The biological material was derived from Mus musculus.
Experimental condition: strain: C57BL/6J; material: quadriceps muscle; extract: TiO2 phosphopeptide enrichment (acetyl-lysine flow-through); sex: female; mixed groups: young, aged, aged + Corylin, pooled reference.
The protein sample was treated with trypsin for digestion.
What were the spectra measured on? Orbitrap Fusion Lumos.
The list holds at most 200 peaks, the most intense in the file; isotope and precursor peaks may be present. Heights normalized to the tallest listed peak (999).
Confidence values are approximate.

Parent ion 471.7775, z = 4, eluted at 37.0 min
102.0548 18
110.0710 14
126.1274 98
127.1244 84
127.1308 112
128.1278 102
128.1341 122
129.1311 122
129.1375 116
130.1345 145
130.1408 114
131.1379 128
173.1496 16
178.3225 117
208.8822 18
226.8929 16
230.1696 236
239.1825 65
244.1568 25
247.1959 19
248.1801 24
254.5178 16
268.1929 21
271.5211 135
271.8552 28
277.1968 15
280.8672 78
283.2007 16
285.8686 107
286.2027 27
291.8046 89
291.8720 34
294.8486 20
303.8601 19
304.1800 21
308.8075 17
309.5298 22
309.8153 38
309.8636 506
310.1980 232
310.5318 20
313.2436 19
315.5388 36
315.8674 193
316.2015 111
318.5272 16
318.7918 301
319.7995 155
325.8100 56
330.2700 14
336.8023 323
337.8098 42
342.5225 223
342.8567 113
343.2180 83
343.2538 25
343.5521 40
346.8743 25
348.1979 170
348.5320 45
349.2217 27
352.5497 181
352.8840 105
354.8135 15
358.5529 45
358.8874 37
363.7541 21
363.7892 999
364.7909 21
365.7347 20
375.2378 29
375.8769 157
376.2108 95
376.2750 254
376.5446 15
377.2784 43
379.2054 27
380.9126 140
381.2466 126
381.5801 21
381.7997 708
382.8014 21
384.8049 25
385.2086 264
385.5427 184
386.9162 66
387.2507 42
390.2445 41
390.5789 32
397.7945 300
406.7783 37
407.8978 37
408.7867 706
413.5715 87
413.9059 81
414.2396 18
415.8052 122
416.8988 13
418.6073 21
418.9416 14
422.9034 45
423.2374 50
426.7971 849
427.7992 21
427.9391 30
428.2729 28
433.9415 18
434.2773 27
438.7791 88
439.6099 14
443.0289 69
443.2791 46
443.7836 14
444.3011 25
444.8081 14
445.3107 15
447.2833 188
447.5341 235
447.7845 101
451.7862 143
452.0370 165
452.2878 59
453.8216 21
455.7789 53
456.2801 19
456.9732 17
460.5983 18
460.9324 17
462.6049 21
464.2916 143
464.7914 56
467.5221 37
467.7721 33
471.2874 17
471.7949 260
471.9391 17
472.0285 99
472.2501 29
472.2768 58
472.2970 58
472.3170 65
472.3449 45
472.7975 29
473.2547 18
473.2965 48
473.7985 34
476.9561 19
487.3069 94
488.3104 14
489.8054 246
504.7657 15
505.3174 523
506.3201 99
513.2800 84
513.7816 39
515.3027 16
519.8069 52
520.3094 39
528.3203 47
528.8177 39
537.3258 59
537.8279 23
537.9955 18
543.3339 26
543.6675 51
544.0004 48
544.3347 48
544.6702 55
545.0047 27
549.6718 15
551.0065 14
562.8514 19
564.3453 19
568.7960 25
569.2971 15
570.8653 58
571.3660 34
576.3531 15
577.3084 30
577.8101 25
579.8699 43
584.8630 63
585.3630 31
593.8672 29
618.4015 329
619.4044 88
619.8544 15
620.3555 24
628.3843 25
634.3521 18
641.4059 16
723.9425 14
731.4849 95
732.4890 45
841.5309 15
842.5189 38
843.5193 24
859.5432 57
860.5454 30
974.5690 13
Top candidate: (+229.16)-RK(+229.16)S(+79.97)DQLLEK(+229.16), probability 0.99
PTMs: a TMT 6/10/11-plex tag on the N-terminus, a TMT 6/10/11-plex tag on K2, phosphorylation on S3 and a TMT 6/10/11-plex tag on K9 | Molecular formula: C71[13C]12H146N18[15N]3O25P | Cleavages seen: 6 of 8 | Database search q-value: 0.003 | Protein: Cardiac-enriched FHL2-interacting protein (CEFIP, D3Z1D3) | Protein's organism: Mus musculus | Measured neutral mass: 1883.081 Da | Residues whose order the peaks leave open: R1-S3
Annotated peaks: E immonium 102.0548 | reporter 126.1274 | reporter 127.1244 | reporter 127.1308 | reporter 128.1278 | reporter 128.1341 | reporter 129.1311 | reporter 129.1375 | reporter 130.1345 | reporter 130.1408 | reporter 131.1379 | whole tag 230.1696 | y2-H2O(2+) 244.1568 | b3(3+) 304.1800 | b4(3+) 342.5225 | b4(3+) iso1 342.8567 | b2-NH3(2+) 363.7541 | y1 376.2750 | y1 iso1 377.2784 | b5(3+) 385.2086 | b5(3+) iso1 385.5427 | b3-H3PO4(2+) 406.7783 | b6(3+) 422.9034 | b6(3+) iso1 423.2374 | prec-H3PO4(4+) 447.2833 | prec-H3PO4(4+) iso1 447.5341 | prec-H3PO4(4+) iso2 447.7845 | b7(3+) 460.5983 | b7(3+) iso1 460.9324 | b4-H3PO4(2+) 464.2916 | b4-H3PO4(2+) iso1 464.7914 | prec-NH3(4+) 467.5221 | prec-NH3(4+) iso1 467.7721 | y2-H2O 487.3069 | y2-H2O iso1 488.3104 | b4-NH3(2+) 504.7657 | y2 505.3174 | y2 iso1 506.3201 | b4(2+) 513.2800 | b4(2+) iso1 513.7816 | b5-H3PO4(2+) 528.3203 | b5-H3PO4(2+) iso1 528.8177 | b5-NH3(2+) 568.7960 | b5-NH3(2+) iso1 569.2971 | b5(2+) 577.3084 | b5(2+) iso1 577.8101 | b6-H3PO4(2+) 584.8630 | b6-H3PO4(2+) iso1 585.3630 | y3 618.4015 | y3 iso1 619.4044 | b7-H3PO4(2+) 641.4059 | y4 731.4849 | y4 iso1 732.4890 | y5-H2O 841.5309 | y5-NH3 842.5189 | y5-NH3 iso1 843.5193 | y5 859.5432 | y5 iso1 860.5454 | y6 974.5690